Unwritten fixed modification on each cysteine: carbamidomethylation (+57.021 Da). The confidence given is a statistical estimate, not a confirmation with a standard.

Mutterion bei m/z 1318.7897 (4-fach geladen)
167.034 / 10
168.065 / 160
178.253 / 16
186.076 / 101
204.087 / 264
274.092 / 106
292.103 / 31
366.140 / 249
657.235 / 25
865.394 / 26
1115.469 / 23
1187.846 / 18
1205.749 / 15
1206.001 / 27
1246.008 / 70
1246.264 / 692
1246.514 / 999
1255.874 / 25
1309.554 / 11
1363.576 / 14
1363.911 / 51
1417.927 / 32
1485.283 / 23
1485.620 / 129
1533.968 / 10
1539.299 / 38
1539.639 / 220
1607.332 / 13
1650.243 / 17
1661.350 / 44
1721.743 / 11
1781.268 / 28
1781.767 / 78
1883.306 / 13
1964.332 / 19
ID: unknown
Neutral mass: 5271.130 Da

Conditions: The sample was taken from Homo sapiens. The digestion used trypsin. Fragmentation was carried out by HCD, with Orbitrap Fusion Lumos as the instrument.